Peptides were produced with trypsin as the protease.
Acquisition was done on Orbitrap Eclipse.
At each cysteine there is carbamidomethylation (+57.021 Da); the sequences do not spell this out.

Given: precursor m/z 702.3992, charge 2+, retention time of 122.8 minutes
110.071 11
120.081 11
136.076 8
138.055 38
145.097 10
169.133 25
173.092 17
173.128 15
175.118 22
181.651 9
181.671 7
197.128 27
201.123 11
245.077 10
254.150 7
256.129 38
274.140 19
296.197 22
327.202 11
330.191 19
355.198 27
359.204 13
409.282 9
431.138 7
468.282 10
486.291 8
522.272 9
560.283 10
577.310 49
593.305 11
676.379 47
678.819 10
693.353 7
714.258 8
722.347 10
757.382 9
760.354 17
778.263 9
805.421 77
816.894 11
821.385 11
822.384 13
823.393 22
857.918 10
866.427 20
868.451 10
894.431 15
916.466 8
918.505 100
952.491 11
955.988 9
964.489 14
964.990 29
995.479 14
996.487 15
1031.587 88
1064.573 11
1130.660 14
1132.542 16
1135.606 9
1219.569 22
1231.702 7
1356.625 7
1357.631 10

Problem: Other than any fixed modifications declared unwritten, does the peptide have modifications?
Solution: None.

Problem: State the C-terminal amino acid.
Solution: It is arginine (R).

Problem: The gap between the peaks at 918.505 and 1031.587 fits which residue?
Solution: Observed 113.082, residue mass 113.084, matched to leucine or isoleucine (L/I).

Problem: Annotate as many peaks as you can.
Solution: F immonium at 120.081; a2 at 145.097; internal VP-CO at 169.133; b2 at 173.092; internal TV-CO at 173.128; y1 at 175.118; internal VP at 197.128; internal TV at 201.123; b3-H2O at 256.129; b3 at 274.140; b4-H2O at 355.198; b5-H2O at 468.282; b5 at 486.291; y5-NH3 at 560.283; y5 at 577.310; y6 at 676.379; y7 at 805.421; y8 at 918.505; y9 at 1031.587; y10 at 1130.660; y11 at 1231.702

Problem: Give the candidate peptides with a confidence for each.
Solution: {"TATVLLEVPFSAR": 0.99}
Probably mixed in: AM[+15.9949]EDADEVPVVIYHSHTATEAYPSR, 4+, precursor 701.83. Ions: y3 at 359.204; y5 at 593.305; y6 at 722.347; y7 at 823.393; y8 at 894.431; y9 at 995.479; y10 at 1132.542; y11 at 1219.569; y12 at 1356.625